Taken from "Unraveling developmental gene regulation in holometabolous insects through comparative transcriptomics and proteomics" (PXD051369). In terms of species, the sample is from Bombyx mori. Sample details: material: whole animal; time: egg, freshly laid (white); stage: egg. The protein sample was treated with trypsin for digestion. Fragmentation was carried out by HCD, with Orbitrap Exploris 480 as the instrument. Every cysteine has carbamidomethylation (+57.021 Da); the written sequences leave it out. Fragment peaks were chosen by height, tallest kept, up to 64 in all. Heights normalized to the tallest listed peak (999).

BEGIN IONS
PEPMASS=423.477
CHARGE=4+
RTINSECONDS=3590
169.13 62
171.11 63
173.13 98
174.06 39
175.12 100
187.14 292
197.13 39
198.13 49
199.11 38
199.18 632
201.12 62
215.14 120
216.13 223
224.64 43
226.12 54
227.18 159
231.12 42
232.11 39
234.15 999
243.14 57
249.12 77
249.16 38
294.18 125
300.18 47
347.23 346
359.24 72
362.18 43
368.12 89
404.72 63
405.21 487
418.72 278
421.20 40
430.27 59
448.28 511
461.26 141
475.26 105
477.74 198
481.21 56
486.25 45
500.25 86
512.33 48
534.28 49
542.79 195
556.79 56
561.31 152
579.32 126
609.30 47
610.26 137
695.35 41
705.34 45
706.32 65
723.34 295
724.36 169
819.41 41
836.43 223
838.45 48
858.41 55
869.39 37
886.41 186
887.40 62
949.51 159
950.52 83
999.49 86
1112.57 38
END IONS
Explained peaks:
y2 +SK	234.15
y3 +L	347.23
y4 +T	448.28
y4^2	224.64
y5 +M	579.32
b2 +II	227.18
b7	836.43
b7^2	418.72
b8 +L	949.51
b8^2	475.26
b9 +Y	1112.57
b9^2	556.79
y2-18	216.13
y4-18	430.27
y5-18	561.31
a2	199.18
LS-28 internal	173.13
TL-28 internal	187.14
TL-18 internal	197.13
LS internal	201.12
TL internal	215.14
NK internal	243.14
HDD internal	368.12
HDDL internal	481.21
Call: IINKHDDLYMTLSK (confident)
Molecular formula: C75H123N19O23S | Intensity explained: 57% | Bonds covered: 7 of 13 | Neutral mass: 1689.879 Da | Order taken from the database: N3-D7, S13-K14